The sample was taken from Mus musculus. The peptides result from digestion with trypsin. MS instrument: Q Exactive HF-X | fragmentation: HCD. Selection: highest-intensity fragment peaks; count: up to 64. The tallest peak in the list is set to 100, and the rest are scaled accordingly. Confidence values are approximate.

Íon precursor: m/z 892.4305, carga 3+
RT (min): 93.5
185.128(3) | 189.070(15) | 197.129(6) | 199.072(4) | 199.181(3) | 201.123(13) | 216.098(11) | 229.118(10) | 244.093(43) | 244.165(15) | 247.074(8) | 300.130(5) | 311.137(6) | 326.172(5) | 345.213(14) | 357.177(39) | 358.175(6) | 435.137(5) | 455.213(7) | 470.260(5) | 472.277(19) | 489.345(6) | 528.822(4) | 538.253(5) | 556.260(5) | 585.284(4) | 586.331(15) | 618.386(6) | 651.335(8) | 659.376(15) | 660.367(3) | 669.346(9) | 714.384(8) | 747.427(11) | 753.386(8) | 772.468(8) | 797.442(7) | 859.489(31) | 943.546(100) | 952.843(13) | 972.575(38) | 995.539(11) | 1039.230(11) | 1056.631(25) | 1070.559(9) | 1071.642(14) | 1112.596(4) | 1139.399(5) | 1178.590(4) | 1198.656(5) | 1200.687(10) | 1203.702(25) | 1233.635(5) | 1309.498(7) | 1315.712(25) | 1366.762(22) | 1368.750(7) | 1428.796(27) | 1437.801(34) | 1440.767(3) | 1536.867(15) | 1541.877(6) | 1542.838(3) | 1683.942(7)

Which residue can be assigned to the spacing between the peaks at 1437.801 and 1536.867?
Here the gap is 99.066, a match for valine (V) with its residue mass of 99.068.

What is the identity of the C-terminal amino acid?
It is lysine (K).

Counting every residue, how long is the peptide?
Residues: 23.

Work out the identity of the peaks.
943.546: y8, 1437.801: y12, 1056.631: y9, 1203.702: y10, 1366.762: y11, 472.277: y8²⁺, 189.070: b2, 1536.867: y13, 747.427: y6, 669.346: internal PVEETL, 455.213: internal PVEE, 1683.942: y14, 618.386: y5, 489.345: y4, 556.260: internal PVEET, 326.172: internal PVE, 300.130: internal GNQ, 435.137: b4, 528.822: y9²⁺, 1178.590: y20²⁺

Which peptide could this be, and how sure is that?
GMMDEEGNQFVAYFLPVEETLKK
Estimated probability: 99%
Other contenders: n/a

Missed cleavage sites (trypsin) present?
Uncut after K22; total 1.

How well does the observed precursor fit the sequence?
m/z (calc) = 892.4292; error = +1.4 ppm.

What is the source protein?
RNA polymerase II-associated factor 1 homolog (Paf1, Q8K2T8), residues 248 to 270.